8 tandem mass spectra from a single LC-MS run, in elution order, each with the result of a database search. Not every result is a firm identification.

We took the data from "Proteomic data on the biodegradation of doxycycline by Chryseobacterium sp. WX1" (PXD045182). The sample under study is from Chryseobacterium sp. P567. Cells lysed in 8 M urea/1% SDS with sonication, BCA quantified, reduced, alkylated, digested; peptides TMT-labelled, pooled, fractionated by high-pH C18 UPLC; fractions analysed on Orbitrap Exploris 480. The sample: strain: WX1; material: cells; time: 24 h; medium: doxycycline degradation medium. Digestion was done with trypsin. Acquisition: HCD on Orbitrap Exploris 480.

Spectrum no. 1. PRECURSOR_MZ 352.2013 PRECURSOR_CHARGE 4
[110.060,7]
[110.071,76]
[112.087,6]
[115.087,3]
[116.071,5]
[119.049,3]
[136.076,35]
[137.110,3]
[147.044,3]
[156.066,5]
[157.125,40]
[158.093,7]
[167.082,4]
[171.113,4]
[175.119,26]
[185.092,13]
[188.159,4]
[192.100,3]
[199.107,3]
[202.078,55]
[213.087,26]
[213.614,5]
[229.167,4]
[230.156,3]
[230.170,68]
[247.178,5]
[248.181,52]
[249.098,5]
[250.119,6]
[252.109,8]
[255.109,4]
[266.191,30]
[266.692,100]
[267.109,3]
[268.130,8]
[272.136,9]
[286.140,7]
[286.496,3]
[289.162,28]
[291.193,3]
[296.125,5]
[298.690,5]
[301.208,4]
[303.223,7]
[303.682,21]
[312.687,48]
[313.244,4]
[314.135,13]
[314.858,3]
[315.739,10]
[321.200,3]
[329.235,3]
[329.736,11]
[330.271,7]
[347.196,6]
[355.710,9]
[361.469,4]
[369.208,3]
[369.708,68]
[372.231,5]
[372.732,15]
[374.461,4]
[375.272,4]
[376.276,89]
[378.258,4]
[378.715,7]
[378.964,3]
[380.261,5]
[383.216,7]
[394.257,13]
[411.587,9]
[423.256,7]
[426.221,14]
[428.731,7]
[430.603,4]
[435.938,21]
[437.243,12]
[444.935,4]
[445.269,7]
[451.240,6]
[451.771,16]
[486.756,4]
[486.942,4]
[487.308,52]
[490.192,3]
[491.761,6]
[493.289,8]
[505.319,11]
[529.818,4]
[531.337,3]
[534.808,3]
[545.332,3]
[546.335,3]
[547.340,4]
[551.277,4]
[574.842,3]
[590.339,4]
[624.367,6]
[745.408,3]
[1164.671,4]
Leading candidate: K(tmt)EHNYEK(tmt) (prob. 0.70); else something else (prob. 0.30)
Assigned peaks: 110.071 -> immonium H, 136.076 -> immonium Y, 230.170 -> cleaved tag, 303.682 -> b3-H2O++, 312.687 -> b3++, 330.271 -> a1+, 369.708 -> b4++, 376.276 -> y1+, 451.240 -> b5++, 487.308 -> b2+, 505.319 -> y2+, 624.367 -> b3+

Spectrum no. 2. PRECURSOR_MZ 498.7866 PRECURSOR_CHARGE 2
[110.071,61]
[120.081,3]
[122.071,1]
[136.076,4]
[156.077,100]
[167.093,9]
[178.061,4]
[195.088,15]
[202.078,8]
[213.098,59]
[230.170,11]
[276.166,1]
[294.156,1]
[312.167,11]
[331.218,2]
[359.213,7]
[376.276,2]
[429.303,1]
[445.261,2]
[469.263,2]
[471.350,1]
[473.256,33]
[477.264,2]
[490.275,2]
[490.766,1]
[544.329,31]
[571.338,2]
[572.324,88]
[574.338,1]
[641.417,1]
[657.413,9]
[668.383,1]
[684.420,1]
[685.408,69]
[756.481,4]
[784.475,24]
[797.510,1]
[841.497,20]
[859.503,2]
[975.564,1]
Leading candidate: (tmt)-ENVIVGH (prob. 0.99)
Modified residues: a TMT 6/10/11-plex tag on the N-terminus; Cleavage: one end was not made by the enzyme
Assigned peaks: 110.071 -> immonium H, 156.077 -> y1+, 195.088 -> y2-H2O+, 213.098 -> y2+, 230.170 -> cleaved tag, 294.156 -> y3-H2O+, 312.167 -> y3+, 331.218 -> a1+, 359.213 -> b1+, 445.261 -> a2+, 473.256 -> b2+, 490.275 -> prec-NH3++, 544.329 -> a3+, 572.324 -> b3+, 657.413 -> a4+, 668.383 -> b4-NH3+, 685.408 -> b4+, 756.481 -> a5+, 784.475 -> b5+, 841.497 -> b6+

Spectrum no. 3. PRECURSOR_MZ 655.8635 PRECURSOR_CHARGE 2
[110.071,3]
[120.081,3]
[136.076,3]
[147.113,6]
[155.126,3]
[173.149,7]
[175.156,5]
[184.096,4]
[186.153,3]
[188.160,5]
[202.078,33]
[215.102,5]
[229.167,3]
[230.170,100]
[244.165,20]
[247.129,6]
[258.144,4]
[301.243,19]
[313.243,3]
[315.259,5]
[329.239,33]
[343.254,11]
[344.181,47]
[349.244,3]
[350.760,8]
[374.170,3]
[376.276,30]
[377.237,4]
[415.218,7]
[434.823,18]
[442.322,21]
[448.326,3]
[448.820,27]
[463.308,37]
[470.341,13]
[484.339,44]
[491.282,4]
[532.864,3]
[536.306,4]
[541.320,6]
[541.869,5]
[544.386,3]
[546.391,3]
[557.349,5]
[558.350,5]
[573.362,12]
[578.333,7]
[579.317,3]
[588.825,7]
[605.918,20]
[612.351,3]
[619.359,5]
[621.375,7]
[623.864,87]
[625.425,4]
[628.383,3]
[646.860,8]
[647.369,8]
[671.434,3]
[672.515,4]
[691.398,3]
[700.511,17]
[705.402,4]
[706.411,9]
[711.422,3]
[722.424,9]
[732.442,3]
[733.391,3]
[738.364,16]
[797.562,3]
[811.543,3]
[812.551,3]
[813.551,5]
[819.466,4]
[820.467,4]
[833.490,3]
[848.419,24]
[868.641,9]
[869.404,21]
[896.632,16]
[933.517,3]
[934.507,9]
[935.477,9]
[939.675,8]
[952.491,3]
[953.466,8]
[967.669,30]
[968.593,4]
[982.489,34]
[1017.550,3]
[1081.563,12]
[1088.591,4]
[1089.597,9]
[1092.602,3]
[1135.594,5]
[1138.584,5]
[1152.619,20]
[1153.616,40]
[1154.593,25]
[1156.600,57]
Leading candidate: (tmt)-VLMC(cam)DSK(tmt) (prob. 0.99)
Modified residues: a TMT 6/10/11-plex tag on the N-terminus, carbamidomethylation on C4 and a TMT 6/10/11-plex tag on K7; Cleavage: one end was not made by the enzyme
Assigned peaks: 230.170 -> cleaved tag, 301.243 -> a1+, 329.239 -> b1+, 376.276 -> y1+, 442.322 -> b2+, 463.308 -> y2+, 573.362 -> b3+, 578.333 -> y3+, 646.860 -> prec-H2O++, 705.402 -> a4+, 733.391 -> b4+, 738.364 -> y4+, 848.419 -> b5+, 869.404 -> y5+, 982.489 -> y6+

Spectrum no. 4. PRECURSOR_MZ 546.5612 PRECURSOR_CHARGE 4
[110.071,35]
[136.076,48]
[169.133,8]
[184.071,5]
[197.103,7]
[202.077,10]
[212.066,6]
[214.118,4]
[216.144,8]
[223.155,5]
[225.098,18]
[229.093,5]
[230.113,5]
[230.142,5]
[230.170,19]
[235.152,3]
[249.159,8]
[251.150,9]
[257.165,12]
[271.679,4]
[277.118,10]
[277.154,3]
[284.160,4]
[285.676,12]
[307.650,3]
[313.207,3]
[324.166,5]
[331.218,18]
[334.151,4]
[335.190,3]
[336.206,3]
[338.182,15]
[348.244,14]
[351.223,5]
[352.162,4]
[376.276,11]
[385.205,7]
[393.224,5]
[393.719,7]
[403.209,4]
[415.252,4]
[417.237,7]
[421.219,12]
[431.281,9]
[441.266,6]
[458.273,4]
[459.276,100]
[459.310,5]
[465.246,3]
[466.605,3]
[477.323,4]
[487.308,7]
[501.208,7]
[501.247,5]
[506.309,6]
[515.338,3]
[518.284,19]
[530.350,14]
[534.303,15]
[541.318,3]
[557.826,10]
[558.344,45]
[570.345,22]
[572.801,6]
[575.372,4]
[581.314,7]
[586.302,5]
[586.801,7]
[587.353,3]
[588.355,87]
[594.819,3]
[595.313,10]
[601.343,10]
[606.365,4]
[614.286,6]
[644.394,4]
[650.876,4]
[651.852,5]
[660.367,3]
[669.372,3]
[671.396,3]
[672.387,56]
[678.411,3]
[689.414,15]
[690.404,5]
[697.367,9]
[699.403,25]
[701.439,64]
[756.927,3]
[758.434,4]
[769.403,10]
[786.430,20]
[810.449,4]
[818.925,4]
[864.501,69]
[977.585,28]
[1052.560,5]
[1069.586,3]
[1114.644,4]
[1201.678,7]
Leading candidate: none found

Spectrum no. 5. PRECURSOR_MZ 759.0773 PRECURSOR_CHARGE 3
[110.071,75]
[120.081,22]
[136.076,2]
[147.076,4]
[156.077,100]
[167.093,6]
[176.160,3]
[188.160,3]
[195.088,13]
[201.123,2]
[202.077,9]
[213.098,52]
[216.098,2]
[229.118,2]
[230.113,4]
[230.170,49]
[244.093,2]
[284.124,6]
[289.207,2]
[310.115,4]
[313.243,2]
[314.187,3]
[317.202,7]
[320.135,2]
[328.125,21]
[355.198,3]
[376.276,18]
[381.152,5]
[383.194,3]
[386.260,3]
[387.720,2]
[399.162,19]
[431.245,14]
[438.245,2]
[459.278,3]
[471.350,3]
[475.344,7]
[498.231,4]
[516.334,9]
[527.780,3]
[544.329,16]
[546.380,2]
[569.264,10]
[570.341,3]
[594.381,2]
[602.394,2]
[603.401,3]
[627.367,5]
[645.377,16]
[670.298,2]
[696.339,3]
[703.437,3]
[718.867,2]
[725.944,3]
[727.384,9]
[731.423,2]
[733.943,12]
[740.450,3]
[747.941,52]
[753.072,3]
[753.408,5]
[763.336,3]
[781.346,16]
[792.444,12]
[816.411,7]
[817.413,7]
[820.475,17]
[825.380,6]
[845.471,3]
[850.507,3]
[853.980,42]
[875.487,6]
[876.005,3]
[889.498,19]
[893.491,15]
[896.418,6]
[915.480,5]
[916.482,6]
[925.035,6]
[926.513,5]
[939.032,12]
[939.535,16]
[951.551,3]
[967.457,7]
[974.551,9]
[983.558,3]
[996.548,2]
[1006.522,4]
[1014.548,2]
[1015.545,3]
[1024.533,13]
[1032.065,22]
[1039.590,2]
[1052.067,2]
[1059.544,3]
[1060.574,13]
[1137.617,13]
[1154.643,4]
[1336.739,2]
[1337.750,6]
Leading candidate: (tmt)-SNITFTMIK(tmt)PDAVADGH (prob. 0.99)
Modified residues: a TMT 6/10/11-plex tag on the N-terminus and a TMT 6/10/11-plex tag on K9; Cleavage: one end was not made by the enzyme
Assigned peaks: 110.071 -> immonium H, 120.081 -> immonium F, 156.077 -> y1+, 195.088 -> y2-H2O+, 213.098 -> y2+, 230.170 -> cleaved tag, 244.093 -> int ADG, 284.124 -> int PDA, 289.207 -> a1+, 310.115 -> y3-H2O+, 317.202 -> b1+, 328.125 -> y3+, 381.152 -> y4-H2O+, 383.194 -> int PDAV, 399.162 -> y4+, 431.245 -> b2+, 471.350 -> int IK(tmt), 498.231 -> y5+, 516.334 -> a3+, 544.329 -> b3+, 569.264 -> y6+, 570.341 -> int K(tmt)PD, 627.367 -> b4-H2O+, 645.377 -> b4+, 703.437 -> int TMIK(tmt), 747.941 -> b9++, 753.072 -> prec-H2O+++, 753.408 -> prec-NH3+++, 763.336 -> y8-H2O+, 781.346 -> y8+, 792.444 -> b5+, 845.471 -> b11-NH3++, 853.980 -> b11++, 875.487 -> b6-H2O+, 889.498 -> b12++, 893.491 -> b6+, 939.032 -> b13++, 939.535 -> b13++ isotope, 974.551 -> b14++, 1006.522 -> b7-H2O+, 1024.533 -> b7+, 1032.065 -> b15++, 1052.067 -> b16-NH3++, 1060.574 -> b16++, 1137.617 -> b8+

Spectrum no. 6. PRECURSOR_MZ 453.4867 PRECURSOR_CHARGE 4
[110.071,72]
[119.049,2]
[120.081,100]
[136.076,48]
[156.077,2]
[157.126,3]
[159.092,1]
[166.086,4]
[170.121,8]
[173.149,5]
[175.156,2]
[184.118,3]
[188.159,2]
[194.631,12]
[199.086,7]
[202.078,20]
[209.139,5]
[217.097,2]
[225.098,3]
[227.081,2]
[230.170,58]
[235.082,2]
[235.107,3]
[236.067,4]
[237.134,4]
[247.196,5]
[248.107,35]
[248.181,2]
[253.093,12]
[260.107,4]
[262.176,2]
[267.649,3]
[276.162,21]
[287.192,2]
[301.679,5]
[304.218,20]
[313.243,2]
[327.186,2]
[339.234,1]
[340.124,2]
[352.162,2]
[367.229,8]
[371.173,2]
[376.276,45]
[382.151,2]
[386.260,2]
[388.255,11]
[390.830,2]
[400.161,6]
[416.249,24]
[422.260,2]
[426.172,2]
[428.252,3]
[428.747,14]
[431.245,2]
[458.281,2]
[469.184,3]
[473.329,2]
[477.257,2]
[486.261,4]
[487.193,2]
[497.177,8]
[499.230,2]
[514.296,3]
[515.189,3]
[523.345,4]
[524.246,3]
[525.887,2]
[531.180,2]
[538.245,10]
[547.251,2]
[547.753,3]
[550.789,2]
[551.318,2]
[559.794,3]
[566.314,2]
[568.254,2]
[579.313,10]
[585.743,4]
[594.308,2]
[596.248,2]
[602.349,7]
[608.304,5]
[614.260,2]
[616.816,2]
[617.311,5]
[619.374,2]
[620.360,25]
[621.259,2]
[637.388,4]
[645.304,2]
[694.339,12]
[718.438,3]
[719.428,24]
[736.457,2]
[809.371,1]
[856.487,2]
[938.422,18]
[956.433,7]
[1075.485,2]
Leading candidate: unidentified

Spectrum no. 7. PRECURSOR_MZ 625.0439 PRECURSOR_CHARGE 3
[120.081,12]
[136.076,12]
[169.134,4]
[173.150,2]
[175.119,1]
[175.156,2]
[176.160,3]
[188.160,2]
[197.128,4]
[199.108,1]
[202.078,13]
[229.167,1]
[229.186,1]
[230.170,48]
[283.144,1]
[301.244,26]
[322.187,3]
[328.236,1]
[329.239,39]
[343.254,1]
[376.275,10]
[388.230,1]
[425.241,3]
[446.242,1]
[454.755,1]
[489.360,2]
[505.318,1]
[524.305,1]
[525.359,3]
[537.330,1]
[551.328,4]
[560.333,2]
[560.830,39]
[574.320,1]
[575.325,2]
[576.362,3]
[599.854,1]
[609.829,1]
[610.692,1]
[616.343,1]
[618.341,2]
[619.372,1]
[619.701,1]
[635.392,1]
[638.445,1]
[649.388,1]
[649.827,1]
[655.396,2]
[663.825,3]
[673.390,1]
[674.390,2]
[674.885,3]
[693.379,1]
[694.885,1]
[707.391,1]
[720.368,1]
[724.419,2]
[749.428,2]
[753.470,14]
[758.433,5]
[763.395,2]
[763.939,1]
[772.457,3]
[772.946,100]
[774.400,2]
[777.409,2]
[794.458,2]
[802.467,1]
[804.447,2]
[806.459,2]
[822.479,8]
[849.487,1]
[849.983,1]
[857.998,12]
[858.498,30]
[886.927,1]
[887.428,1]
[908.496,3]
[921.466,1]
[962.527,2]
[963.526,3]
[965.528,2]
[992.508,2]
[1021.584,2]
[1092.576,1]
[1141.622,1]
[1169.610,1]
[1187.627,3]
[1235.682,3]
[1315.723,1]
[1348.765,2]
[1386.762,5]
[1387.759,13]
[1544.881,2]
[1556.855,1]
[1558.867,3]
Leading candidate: no peptide assigned

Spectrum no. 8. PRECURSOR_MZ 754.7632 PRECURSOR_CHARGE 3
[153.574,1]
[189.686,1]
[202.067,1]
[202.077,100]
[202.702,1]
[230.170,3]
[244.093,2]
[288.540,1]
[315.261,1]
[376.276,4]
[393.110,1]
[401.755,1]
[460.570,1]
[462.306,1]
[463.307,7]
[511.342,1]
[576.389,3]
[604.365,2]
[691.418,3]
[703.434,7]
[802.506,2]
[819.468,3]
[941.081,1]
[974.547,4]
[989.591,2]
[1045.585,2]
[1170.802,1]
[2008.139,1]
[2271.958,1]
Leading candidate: (tmt)-LFNVVGDAIDGLQDISK(tmt) (prob. 0.85); else something else (prob. 0.15)
Modified residues: a TMT 6/10/11-plex tag on the N-terminus and a TMT 6/10/11-plex tag on K17
Assigned peaks: 230.170 -> cleaved tag, 244.093 -> int GDA, 315.261 -> a1+, 376.276 -> y1+, 463.307 -> y2+, 576.389 -> y3+, 604.365 -> b3+, 691.418 -> y4+, 703.434 -> b4+, 802.506 -> b5+, 819.468 -> y5+, 974.547 -> b7+, 989.591 -> y7+, 1045.585 -> b8+